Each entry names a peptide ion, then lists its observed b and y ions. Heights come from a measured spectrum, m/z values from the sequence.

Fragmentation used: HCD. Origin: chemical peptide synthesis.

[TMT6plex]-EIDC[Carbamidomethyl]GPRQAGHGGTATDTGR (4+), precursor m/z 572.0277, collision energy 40
175.119  110 "y1"
232.140  30 "y2"
333.188  519 "y3"
359.213  100 "b1"
448.215  100 "y4"
472.297  70 "b2"
484.240  80 "b11+++"
486.728  20 "y10++"
503.247  90 "b12+++"
522.254  90 "b13+++"
529.269  80 "b7++"
549.263  200 "y5"
555.937  10 "b14+++"
587.324  410 "b3"
593.298  80 "b8++"
620.300  200 "y6"
628.816  140 "b9++"
657.327  999 "b10++"
721.348  90 "y7"
725.857  60 "b11++"
747.354  30 "b4"
754.367  20 "b12++"
778.369  130 "y8"
782.878  20 "b13++"
804.376  70 "b5"
835.390  290 "y9"
849.890  10 "y17++"
972.449  10 "y10"
1029.471  10 "y11"

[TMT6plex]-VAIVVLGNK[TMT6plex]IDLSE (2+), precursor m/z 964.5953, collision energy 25
329.239  200 "b1"
400.276  150 "b2"
463.203  10 "y4"
513.360  270 "b3"
576.288  20 "y5"
612.428  290 "b4"
676.955  170 "b9++"
711.497  290 "b5"
733.497  360 "b10++"
791.011  999 "b11++"
824.581  360 "b6"
847.553  589 "b12++"
881.602  90 "b7"
891.069  460 "b13++"
933.545  40 "y6"
995.645  30 "b8"
1047.588  80 "y7"
1104.610  320 "y8"
1217.694  190 "y9"
1316.762  170 "y10"
1352.903  20 "b9"
1415.831  150 "y11"
1528.915  60 "y12"
1599.952  100 "y13"

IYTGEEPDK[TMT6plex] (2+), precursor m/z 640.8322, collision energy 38
277.155  170 "b2"
376.276  480 "y1"
378.202  30 "b3"
491.303  100 "y2"
588.355  999 "y3"
717.398  150 "y4"
846.441  40 "y5"
903.462  120 "y6"
1004.510  120 "y7"